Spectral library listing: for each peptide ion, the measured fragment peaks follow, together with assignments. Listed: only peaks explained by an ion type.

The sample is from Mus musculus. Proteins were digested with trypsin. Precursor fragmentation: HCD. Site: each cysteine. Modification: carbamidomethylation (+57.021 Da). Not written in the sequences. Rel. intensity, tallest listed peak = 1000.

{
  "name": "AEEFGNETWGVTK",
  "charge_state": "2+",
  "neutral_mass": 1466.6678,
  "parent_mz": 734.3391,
  "peaks": [[102.06, 219, "imm(E)"], [120.08, 290, "imm(F)"], [129.10, 227, "y1-H2O"], [130.09, 52, "y1-NH3"], [147.11, 112, "y1"], [159.09, 54, "imm(W)"], [172.07, 45, "int. GN"], [173.09, 698, "a2"], [201.09, 1000, "b2"], [201.12, 72, "int. VT"], [205.10, 36, "int. FG"], [213.09, 37, "int. ET-H2O"], [230.15, 66, "y2-H2O"], [231.10, 34, "int. ET"], [241.08, 49, "int. EE-H2O"], [244.09, 41, "int. NE"], [248.16, 344, "y2"], [249.12, 139, "int. EF-CO"], [259.09, 87, "int. EE"], [259.11, 61, "int. EF-H2O"], [277.12, 42, "int. EF"], [288.13, 34, "int. TW"], [312.12, 41, "b3-H2O"], [330.13, 309, "b3"], [347.23, 57, "y3"], [404.25, 341, "y4"], [590.33, 207, "y5"], [691.38, 204, "y6"], [802.41, 44, "y7-H2O"], [820.42, 114, "y7"], [934.46, 115, "y8"], [974.46, 36, "y9-NH3"], [991.48, 336, "y9"], [1138.55, 182, "y10"], [1267.59, 75, "y11"]]
}
Assignment confidence: very strong

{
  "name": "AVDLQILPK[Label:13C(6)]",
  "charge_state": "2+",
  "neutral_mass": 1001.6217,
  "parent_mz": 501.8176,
  "peaks": [[101.07, 112, "imm(Q)"], [135.12, 221, "y1-H2O"], [136.11, 39, "y1-NH3"], [143.12, 1000, "a2"], [153.13, 103, "y1"], [171.11, 295, "b2"], [232.17, 79, "y2-H2O"], [250.19, 499, "y2"], [258.14, 147, "a3"], [286.14, 126, "b3"], [355.23, 72, "int. LQI"], [357.18, 340, "int. DLQ"], [363.27, 139, "y3"], [470.26, 259, "int. DLQI"], [476.35, 50, "y4"], [604.41, 44, "y5"], [717.50, 59, "y6"], [832.52, 203, "y7"]]
}
Assignment confidence: very strong